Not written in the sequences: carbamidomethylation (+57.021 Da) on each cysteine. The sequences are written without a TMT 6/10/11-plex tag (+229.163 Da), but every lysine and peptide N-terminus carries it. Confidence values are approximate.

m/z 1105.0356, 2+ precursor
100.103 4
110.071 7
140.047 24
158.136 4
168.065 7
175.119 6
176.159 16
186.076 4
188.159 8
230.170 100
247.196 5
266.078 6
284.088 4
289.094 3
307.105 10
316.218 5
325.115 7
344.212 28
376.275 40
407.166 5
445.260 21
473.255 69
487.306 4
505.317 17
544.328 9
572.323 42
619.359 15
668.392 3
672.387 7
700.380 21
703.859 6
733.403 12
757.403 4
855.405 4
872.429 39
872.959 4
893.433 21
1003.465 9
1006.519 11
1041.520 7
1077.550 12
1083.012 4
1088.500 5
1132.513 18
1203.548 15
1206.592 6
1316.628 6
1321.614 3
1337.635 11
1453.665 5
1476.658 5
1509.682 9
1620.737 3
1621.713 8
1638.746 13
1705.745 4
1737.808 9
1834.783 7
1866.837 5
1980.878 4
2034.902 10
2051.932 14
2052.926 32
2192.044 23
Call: NEVQGDMEALCNNEK
Confidence: 99%
Other candidates: -
Modifications: only the fixed ones | Chemical formula: C84[13C]8H151N23[15N]2O33S2 | Calculated monoisotopic mass: 2208.0557 Da | Mass error: +0.4 ppm | Share of listed intensity explained: 66% | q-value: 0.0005 | From protein: Long-chain-fatty-acid--CoA ligase (NEMVEDRAFT_v1g239941, A7RQC0) | Residues: 572-586 | Precursor neutral mass: 2208.057 Da | Order taken from the database: none
Fragment ions: 376.275 y1 | 505.317 y2 | 619.359 y3 | 733.403 y4 | 893.433 y5 | 1006.519 y6 | 1077.550 y7 | 1206.592 y8 | 1337.635 y9 | 1509.682 y11 | 344.212 b1 | 473.255 b2 | 572.323 b3 | 700.380 b4 | 757.403 b5 | 872.429 b6 | 1003.465 b7 | 1132.513 b8 | 1203.548 b9 | 1316.628 b10 | 1476.658 b11 | 487.306 y2-H2O | 855.405 b6-NH3 | 316.218 a1 | 445.260 a2 | 544.328 a3 | 672.387 a4 | 230.170 intact tag

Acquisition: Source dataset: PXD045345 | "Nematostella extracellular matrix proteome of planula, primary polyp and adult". This sample is of Nematostella vectensis origin. Recorded for this sample: material: decellularized mesoglea (extracellular matrix). For digestion, trypsin was used. The experiment used Q Exactive as its mass spectrometer.